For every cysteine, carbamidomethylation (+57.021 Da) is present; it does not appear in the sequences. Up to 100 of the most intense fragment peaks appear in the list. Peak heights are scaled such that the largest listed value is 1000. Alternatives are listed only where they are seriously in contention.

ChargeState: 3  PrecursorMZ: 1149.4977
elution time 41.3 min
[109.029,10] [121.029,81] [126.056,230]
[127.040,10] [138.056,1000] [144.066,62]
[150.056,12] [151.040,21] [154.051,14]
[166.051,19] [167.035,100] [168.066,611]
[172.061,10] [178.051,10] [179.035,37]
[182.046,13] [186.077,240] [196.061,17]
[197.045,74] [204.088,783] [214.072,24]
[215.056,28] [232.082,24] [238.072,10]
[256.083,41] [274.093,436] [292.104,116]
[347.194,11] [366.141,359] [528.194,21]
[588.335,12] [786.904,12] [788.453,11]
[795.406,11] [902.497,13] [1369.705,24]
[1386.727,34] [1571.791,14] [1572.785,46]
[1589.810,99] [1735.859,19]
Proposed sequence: QELN(+2059.73)NSLQLAEK
Probability: 90%
Lower-ranked matches: n/a
Chemical formula: C137H228N22O79
Precursor mass error: +6.2 ppm
Bond coverage: 4 of 11
Explained peaks: 138.06 = oxonium HexNAc fragment; 144.07 = oxonium HexNAc fragment; 168.07 = oxonium HexNAc-2H2O; 186.08 = oxonium HexNAc-H2O; 204.09 = oxonium HexNAc; 274.09 = oxonium NeuAc-H2O; 292.10 = oxonium NeuAc; 347.19 = y3; 366.14 = oxonium HexHexNAc; 528.19 = oxonium Hex2HexNAc; 588.34 = y5; 788.45 = y7; 795.41 = Y1^2+; 902.50 = y8; 1386.73 = Y0; 1589.81 = Y1; 1735.86 = Y1+Fuc

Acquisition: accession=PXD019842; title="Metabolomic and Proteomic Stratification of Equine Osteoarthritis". The sample derives from Equus caballus. Experimental condition: material: synovial fluid; extract: ProteoMiner depleted. Enzymatic digestion was performed using trypsin. The mass spectrometer was Q Exactive.